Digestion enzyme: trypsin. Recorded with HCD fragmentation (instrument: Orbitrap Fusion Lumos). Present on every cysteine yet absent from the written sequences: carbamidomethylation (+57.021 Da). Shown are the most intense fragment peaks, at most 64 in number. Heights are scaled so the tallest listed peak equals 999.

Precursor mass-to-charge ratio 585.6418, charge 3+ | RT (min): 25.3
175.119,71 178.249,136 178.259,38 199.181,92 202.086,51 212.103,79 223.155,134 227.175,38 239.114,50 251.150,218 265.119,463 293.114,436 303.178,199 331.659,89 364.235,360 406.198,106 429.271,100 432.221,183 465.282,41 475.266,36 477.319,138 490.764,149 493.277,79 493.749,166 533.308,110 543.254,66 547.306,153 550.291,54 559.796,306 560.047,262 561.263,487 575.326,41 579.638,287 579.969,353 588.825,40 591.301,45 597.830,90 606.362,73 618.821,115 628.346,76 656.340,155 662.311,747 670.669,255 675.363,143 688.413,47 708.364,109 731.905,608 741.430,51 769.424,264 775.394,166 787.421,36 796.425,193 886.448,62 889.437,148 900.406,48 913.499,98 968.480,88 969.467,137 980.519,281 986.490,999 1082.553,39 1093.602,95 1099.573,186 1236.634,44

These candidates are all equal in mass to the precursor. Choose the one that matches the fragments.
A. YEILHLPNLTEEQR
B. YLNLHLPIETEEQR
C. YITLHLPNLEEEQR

A, sequence YEILHLPNLTEEQR.

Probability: 99%
Assignments: 175.119 (y1); 199.181 (int. IL-CO); 212.103 (int. PN); 223.155 (int. LH-CO); 227.175 (int. IL); 251.150 (int. LH); 265.119 (a2); 293.114 (b2); 303.178 (y2); 331.659 (y5^2); 364.235 (int. ILH); 406.198 (b3); 432.221 (y3); 477.319 (int. ILHL); 490.764 (b8^2); 493.277 (int. EILH); 493.749 (y8^2); 543.254 (y4-H2O); 547.306 (b9^2); 550.291 (y9^2); 561.263 (y4); 579.638 (precursor-H2O^3); 579.969 (precursor-NH3^3); 588.825 (b10-H2O^2); 597.830 (b10^2); 618.821 (y10^2); 628.346 (a5); 656.340 (b5); 662.311 (y5); 675.363 (y11^2); 731.905 (y12^2); 741.430 (a6); 769.424 (b6); 775.394 (y6); 787.421 (y13-H2O^2); 796.425 (y13^2); 889.437 (y7); 968.480 (y8-H2O); 969.467 (y8-NH3); 980.519 (b8); 986.490 (y8); 1082.553 (y9-NH3); 1093.602 (b9); 1099.573 (y9); 1236.634 (y10)